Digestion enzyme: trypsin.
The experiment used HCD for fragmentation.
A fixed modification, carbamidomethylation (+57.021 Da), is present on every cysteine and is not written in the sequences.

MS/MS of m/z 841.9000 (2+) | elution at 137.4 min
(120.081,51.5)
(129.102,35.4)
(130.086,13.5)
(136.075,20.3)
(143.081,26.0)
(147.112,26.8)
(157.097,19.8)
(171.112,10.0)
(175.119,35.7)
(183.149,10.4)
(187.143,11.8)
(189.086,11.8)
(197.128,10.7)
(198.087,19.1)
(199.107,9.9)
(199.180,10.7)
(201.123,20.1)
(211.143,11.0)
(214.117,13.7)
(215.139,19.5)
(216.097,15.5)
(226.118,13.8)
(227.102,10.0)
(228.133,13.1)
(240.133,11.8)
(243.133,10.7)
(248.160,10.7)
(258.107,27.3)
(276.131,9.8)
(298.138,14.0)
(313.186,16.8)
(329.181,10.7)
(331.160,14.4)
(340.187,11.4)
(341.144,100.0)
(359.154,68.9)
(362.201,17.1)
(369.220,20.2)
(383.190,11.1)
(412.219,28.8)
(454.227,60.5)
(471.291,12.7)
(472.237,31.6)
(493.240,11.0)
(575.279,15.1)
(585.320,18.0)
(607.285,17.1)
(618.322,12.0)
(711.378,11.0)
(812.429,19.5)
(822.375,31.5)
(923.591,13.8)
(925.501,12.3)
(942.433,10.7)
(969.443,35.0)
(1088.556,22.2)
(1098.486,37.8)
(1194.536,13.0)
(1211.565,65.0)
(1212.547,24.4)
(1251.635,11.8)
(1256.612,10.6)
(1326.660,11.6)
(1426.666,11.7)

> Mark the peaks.
341.144 (b3-H2O), 359.154 (b3), 1211.565 (y10), 454.227 (b4-H2O), 120.081 (Imm-F), 1098.486 (y9), 129.102 (y1-H2O), 969.443 (y8), 472.237 (b4), 822.375 (y7), 258.107 (b2), 147.112 (y1), 143.081 (b1), 215.139 (int(TI)), 198.087 (int(SQ-H2O)), 585.320 (b5), 362.201 (y3), 607.285 (y5), 216.097 (int(SQ)), 331.160 (a3), 130.086 (y1-NH3), 1194.536 (y10-NH3), 187.143 (int(TI-CO)), 493.240 (y4), 243.133 (int(LE)), 197.128 (int(TI-H2O)), 248.160 (y2)

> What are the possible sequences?
[Carbamyl]-VDTILEFSQNMNTK - 99%

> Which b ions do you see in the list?
b1, b2, b3, b4 and b5.